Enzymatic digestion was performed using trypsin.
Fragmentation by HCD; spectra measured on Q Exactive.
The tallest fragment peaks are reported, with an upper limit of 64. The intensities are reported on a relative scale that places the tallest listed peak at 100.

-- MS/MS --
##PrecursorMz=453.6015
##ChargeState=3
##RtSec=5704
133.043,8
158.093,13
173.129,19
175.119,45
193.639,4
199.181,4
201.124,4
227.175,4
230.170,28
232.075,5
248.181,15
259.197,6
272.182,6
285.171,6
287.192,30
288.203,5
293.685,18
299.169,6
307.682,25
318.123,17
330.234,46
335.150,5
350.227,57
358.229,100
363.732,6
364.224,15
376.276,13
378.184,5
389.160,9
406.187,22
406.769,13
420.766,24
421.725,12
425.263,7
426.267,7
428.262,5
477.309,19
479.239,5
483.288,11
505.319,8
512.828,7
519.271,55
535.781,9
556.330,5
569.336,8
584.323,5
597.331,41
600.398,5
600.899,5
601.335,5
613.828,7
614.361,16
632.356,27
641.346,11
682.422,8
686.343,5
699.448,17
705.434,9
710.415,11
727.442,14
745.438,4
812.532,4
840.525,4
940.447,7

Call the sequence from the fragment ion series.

For the precursor at m/z 453.6015 in charge state 3+, the neutral mass is 1357.783 Da.

With water plus a proton (19.018) as the starting point, the y ladder from the C-terminus reads:
y1 175.119: +156.101 = R
y2 335.150: +160.031 = C(+57.02)
y3 406.187: +71.037 = A
y4 519.271: +113.084 = L/I
y5 632.356: +113.085 = L/I
y6 745.438: +113.082 = L/I
From: last y ion; to: whole peptide (MH+); difference: 613.35 = residues not identified by this step

b series read N-terminus first; origin at a proton (1.007):
b(n) 614.361: +613.354 = residues not identified by this step
b(n) 727.442: +113.081 = L/I
b(n) 840.525: +113.083 = L/I

So far the sequence reads (613.354 Da)LLLAC(cam)R, with masses in place of the unread parts. Any L could be I.

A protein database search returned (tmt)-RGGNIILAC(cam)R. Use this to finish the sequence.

(tmt)-RGGN weighs 613.350, for the gap of 613.354.
Total: 1357.782 Da calculated, 1357.783 Da from the precursor.

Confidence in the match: 99%
Peak labels: 175.12 (y1), 335.15 (y2), 406.19 (y3), 519.27 (y4), 632.36 (y5), 745.44 (y6), 193.64 (b1^2), 614.36 (b4), 307.68 (b4^2), 727.44 (b5), 364.22 (b5^2), 840.53 (b6), 420.77 (b6^2), 477.31 (b7^2), 512.83 (b8^2), 158.09 (y1-NH3), 318.12 (y2-NH3), 389.16 (y3-NH3), 426.27 (b2-NH3), 483.29 (b3-NH3), 597.33 (b4-NH3), 299.17 (b4-NH3^2), 710.42 (b5-NH3), 699.45 (a5), 812.53 (a6), 199.18 (II-CO internal), 227.18 (II internal), 232.08 (AC(cam) internal), 133.04 (C(cam) immonium), 230.17 (tag ion)